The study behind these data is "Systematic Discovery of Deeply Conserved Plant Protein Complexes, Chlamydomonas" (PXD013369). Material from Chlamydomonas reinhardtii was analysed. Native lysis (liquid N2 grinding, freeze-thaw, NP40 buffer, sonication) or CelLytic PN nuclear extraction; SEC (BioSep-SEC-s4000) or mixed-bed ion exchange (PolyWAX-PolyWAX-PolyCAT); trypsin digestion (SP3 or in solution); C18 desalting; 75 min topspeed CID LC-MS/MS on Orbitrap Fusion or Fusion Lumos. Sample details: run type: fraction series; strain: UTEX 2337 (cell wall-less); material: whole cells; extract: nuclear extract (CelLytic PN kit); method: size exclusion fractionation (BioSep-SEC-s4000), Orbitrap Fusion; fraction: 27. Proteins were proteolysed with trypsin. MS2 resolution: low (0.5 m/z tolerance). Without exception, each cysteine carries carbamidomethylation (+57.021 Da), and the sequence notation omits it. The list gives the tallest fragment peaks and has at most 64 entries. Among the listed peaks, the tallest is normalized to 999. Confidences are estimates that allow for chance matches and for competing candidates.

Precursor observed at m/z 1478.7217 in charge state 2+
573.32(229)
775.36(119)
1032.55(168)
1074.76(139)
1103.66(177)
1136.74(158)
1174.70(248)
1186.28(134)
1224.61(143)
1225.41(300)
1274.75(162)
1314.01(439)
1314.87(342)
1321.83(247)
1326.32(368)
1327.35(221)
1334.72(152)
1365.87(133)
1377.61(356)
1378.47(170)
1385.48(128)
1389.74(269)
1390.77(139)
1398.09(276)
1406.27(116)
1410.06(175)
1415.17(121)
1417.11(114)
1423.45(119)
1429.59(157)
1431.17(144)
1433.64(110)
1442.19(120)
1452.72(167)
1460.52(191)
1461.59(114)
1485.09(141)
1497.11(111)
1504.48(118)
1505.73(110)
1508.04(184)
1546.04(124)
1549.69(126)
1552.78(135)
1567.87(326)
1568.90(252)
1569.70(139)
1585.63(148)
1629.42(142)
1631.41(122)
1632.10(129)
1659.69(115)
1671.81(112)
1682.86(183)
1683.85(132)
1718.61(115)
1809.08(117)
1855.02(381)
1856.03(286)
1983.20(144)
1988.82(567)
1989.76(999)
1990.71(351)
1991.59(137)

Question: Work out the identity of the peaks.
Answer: 573.32 -> y5 | 775.36 -> y7 +SD | 1032.55 -> y10 +TGV | 1103.66 -> y11 +A | 1174.70 -> y12 +A | 1321.83 -> y13 +F | 1567.87 -> y15 +VF | 1682.86 -> y16 +D | 1855.02 -> y18 +GD | 1983.20 -> y19 +K | 1186.28 -> y22 2+ +DLC | 1365.87 -> y25 2+ +LMD | 1274.75 -> b11 | 1389.74 -> b12 +D | 1074.76 -> a9 | 1390.77 -> b12 13C | 1568.90 -> y15 13C | 1683.85 -> y16 13C | 1856.03 -> y18 13C

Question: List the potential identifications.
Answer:
1. ILLMDDLCKGDDVFFAATGVSDGDLLR 0.99

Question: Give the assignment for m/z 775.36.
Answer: At m/z 775.36 the ion is y7, which denotes the last 7 residues (SDGDLLR), charge 1+.